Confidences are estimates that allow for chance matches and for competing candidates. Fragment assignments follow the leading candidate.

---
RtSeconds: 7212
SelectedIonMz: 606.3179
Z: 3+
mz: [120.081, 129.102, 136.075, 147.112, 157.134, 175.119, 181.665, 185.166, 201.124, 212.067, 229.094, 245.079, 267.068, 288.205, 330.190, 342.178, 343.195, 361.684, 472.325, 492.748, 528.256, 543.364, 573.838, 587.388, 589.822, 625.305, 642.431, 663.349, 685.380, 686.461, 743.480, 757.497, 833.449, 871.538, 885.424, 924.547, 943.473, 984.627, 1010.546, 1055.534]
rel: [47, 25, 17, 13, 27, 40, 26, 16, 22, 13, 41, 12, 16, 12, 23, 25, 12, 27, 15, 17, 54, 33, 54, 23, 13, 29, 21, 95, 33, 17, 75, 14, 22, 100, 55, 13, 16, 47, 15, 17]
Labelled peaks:
136.075	imm Y
175.119	y1
361.684	b7²⁺
492.748	b9²⁺
528.256	b5
625.305	b6
663.349	y5
833.449	y7
885.424	b8
1055.534	b10
Candidates:
- RAQGDPPYVAVPYLDR, probability 99%
Modified residues: none
Monoisotopic mass: 1815.9268 Da
Mass error: +2.8 ppm
Share of listed intensity explained: 31%
Taxon: Mycobacterium tuberculosis
Order not shown by the fragments: R1-D5, P12-D15
Likely co-fragmented peptide: NNLQTVAALLR, 2+, precursor 606.86. Ions: b2 229.094, y2 288.205, b3 342.178, y4 472.325, y5 543.364, y6 642.431, y7 743.480, y8 871.538, y9 984.627

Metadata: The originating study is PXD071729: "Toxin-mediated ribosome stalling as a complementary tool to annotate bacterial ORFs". The sample was prepared from Mycobacterium tuberculosis H37Rv. Proteins were proteolysed with trypsin. Mass spectrometer used: Orbitrap Eclipse.